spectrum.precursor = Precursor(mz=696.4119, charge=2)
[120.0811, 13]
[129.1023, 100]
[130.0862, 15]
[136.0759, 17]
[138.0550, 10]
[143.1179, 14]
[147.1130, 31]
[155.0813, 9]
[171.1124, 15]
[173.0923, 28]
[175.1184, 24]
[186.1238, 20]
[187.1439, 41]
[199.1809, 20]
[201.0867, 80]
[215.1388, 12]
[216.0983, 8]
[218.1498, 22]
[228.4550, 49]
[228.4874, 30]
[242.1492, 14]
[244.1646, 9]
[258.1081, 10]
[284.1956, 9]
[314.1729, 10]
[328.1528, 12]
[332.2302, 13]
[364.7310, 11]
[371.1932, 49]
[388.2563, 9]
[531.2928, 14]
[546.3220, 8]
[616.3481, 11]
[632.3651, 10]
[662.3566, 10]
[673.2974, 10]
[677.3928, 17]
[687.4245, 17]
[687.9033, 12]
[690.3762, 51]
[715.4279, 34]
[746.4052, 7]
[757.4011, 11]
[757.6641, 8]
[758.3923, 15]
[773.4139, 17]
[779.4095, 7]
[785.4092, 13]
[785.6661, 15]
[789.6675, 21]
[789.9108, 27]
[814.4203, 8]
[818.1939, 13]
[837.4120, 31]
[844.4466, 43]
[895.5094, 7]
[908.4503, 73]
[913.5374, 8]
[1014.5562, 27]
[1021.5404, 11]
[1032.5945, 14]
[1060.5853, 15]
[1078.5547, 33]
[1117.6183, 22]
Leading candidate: RFVNVVPTFGKK (prob. 90%)
Formula: C66H106N18O15
Mass error: +0.5 ppm
Cleavages seen: 6 of 11
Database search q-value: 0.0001
Protein match: Ubiquitin-like FUBI-ribosomal protein eS30 fusion protein (FAU, P62861)
Precursor neutral mass: 1390.809 Da
Labelled peaks: [(120.0811, "imm F"), (129.1023, "y1-H2O"), (130.0862, "y1-NH3"), (147.1130, "y1"), (332.2302, "y3"), (616.3481, "b5"), (677.3928, "y6"), (687.9033, "p-NH3++"), (715.4279, "b6"), (895.5094, "b8-H2O"), (913.5374, "b8"), (1032.5945, "a9"), (1060.5853, "b9"), (1117.6183, "b10")]
Another precursor seems to contribute: AEIGIAM[Oxidation]GSGTAVAK [z=2] - b2 201.0867, y2 218.1498, b3 314.1729, b4 371.1932, y4 388.2563, y6 546.3220, y8 690.3762, y9 837.4120, y10 908.4503, y11 1021.5404, y12 1078.5547

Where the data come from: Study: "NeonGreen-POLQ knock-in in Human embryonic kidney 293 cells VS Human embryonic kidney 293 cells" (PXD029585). Source species: Homo sapiens. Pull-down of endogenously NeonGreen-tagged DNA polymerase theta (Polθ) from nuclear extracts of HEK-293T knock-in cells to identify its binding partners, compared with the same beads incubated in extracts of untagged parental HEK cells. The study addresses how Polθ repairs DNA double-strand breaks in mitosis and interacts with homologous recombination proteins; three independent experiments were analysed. Sample conditions: strain: HEK-293T; material: nuclear extract; extract: mNeonGreen-Trap immunoprecipitation. Peptides were generated by digestion with trypsin. Acquisition: HCD on Orbitrap Exploris 480.